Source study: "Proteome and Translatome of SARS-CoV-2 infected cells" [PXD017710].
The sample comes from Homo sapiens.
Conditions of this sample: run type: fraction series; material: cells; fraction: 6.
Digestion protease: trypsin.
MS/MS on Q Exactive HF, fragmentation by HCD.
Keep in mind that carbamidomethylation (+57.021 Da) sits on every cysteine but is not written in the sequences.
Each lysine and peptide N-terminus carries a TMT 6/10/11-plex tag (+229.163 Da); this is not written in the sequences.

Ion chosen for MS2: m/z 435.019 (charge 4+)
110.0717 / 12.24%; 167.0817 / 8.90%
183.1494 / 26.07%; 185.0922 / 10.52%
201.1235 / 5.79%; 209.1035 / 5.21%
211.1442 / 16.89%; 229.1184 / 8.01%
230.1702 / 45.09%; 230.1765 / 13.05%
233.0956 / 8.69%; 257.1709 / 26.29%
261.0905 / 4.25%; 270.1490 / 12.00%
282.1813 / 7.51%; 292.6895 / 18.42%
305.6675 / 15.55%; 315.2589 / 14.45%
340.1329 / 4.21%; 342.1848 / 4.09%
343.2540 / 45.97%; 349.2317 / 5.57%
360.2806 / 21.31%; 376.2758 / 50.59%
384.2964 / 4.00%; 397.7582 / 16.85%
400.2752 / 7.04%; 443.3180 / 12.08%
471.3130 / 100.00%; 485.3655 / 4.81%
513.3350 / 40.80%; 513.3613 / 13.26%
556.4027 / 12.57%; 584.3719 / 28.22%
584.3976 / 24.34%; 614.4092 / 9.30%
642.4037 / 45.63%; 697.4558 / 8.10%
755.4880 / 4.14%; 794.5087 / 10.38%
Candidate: LQIVEMPLAHK
Est. probability: 0.99
Chemical formula: C74[13C]8H139N17[15N]2O19S
Calculated monoisotopic mass: 1736.0424 Da
Cleavages seen: 8 of 10
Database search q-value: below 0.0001
Source protein: Serpin H1 (SERPINH1, P50454)
Protein positions: 253-263
Taxon: Homo sapiens
Observed mass: 1736.047 Da
Residues whose order the peaks leave open: V4-M6
Peak labels: y(1) (376.2758) | y(2) (513.3350) | y(2)²⁺ (257.1709) | y(3) (584.3719) | y(3)²⁺ (292.6895) | y(4) (697.4558) | y(4)²⁺ (349.2317) | y(5) (794.5087) | y(5)²⁺ (397.7582) | b(1) (343.2540) | b(2) (471.3130) | b(3) (584.3976) | a(1) (315.2589) | a(2) (443.3180) | a(3) (556.4027) | internal PL-CO (183.1494) | internal VE-CO (201.1235) | internal AH (209.1035) | internal PL (211.1442) | internal VE (229.1184) | internal EM-CO (233.0956) | internal EM (261.0905) | internal PLA (282.1813) | internal MPL (342.1848) | immonium H (110.0717) | cleaved tag (230.1702)